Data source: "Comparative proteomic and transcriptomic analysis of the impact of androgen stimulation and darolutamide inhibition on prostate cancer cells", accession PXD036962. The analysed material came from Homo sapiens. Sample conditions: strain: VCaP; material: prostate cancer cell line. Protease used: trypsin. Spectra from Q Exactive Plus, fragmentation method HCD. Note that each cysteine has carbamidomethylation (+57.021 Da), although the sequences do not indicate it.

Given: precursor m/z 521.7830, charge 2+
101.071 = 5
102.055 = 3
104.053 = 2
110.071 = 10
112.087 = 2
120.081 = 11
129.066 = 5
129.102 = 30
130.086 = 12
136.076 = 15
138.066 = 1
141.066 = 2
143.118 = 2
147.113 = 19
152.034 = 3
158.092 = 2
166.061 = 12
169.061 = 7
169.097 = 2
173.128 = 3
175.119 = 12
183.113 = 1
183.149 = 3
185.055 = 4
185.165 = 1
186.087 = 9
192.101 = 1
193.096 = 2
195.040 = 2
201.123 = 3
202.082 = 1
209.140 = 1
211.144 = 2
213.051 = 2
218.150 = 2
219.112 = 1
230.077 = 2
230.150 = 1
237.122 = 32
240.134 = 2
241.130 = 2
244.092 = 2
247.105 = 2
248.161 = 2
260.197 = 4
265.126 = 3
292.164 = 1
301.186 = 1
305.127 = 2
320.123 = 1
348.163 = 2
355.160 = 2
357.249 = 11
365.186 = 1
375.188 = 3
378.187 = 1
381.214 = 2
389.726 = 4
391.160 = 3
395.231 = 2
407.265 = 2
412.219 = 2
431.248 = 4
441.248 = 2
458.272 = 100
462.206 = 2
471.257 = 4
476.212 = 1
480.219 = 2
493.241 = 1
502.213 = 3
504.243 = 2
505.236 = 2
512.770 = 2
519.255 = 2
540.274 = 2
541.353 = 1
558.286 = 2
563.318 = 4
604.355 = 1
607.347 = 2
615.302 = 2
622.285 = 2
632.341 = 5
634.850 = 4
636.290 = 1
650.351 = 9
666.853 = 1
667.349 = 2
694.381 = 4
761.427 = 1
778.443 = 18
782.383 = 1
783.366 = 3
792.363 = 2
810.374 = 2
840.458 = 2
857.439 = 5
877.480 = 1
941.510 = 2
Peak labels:
y1: 147.113
y2: 260.197
y3: 407.265
y5: 650.351
y6: 778.443
y6^2: 389.726
y7: 941.510
y7^2: 471.257
b6: 783.366
y1-18: 129.102
y1-17: 130.086
y5-18: 632.341
y6-17^2: 381.214
b2-18: 247.105
b4-18: 504.243
a2: 237.122
int ENF: 391.160
int KENF: 519.255
imm E: 102.055
imm F: 120.081
imm Y: 136.076
Proposed peptides:
#1 TYKENFLK (almost certain, 99%)
Modifications: none
Molecular formula: C49H75N11O14
Calculated mass: 1041.5495 Da
Error: +1.9 ppm
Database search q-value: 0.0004
Source protein: Ubiquitin carboxyl-terminal hydrolase 39 (USP39, Q53GS9)
Position in protein: 432-439
Measured neutral mass: 1041.551 Da